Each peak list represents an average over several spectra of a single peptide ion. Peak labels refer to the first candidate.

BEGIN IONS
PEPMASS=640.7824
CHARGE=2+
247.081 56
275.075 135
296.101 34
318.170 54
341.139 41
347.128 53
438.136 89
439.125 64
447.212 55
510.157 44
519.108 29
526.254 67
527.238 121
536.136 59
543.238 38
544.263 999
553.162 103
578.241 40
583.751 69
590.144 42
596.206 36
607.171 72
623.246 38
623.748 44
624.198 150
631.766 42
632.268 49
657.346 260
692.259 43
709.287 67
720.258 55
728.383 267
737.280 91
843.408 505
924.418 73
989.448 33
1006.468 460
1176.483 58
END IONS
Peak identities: a2 at 247.081, b2 at 275.075, y3 at 318.170, internal PEN at 341.139, b3 at 438.136, internal C[+57.0215]YD at 439.125, y4 at 447.212, internal C[+57.0215]YDA at 510.157, y5-H2O at 526.254, y5-NH3 at 527.238, b4-NH3 at 536.136, y5 at 544.263, b4 at 553.162, y10^2 at 583.751, a5 at 596.206, b5-NH3 at 607.171, b5 at 624.198, precursor-H2O^2 at 631.766, precursor-H2O^2 M+1 at 632.268, y6 at 657.346, a6 at 709.287, b6-NH3 at 720.258, y7 at 728.383, b6 at 737.280, y8 at 843.408, y9-NH3 at 989.448, y9 at 1006.468
Suggested sequence: NC[+57.0215]YDALPENGK, very high, 99%
Calculated mass: 1279.5503 Da

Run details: Organism(s): Zea mays. Fragmentation method: CID.